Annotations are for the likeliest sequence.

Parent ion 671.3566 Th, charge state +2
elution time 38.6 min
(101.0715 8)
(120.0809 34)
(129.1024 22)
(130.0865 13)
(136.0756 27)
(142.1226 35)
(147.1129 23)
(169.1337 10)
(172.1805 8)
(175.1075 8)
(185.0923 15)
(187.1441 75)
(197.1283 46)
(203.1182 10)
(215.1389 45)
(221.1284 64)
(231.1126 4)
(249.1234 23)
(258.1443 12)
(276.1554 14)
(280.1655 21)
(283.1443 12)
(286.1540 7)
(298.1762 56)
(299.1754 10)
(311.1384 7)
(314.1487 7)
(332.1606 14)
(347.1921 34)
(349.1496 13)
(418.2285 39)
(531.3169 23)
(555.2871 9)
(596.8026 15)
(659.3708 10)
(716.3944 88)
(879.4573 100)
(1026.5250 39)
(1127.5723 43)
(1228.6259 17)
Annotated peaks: 147.1129 -> y1 +K, 276.1554 -> y2 +E, 347.1921 -> y3 +A, 418.2285 -> y4 +A, 531.3169 -> y5 +L, 659.3708 -> y6 +Q, 716.3944 -> y7 +G, 879.4573 -> y8 +Y, 1026.5250 -> y9 +F, 1127.5723 -> y10 +T, 1228.6259 -> y11 +T, 215.1389 -> b2 +IT, 129.1024 -> y1-18, 130.0865 -> y1-17, 258.1443 -> y2-18, 555.2871 -> y10-18^2, 197.1283 -> b2-18, 298.1762 -> b3-18, 187.1441 -> a2, 221.1284 -> internal-TF-28, 231.1126 -> internal-TF-18, 249.1234 -> internal-TF, 283.1443 -> internal-FY-28, 311.1384 -> internal-FY, 349.1496 -> internal-YGQ, 101.0715 -> immonium Q, 120.0809 -> immonium F, 136.0756 -> immonium Y
Suggested sequence: ITTFYGQLAAEK (almost certain, 99%)
PTMs: none
Elemental formula: C62H96N14O19
Share of listed intensity explained: 85%
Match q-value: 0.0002
From protein: Soluble lytic murein transglycosylase SdpA (sdpA, A0A0H3C7P1)
Specificity: one end was not made by the enzyme
Residues whose order the peaks leave open: none

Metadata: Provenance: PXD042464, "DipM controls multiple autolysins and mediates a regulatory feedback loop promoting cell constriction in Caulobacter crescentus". The sample was prepared from Caulobacter vibrioides. The sample: strain: NA1000 derivative; material: cells; extract: anti-FLAG co-immunoprecipitation after formaldehyde crosslinking. Protein cleavage by trypsin. Spectra from Q Exactive Plus, fragmentation method HCD.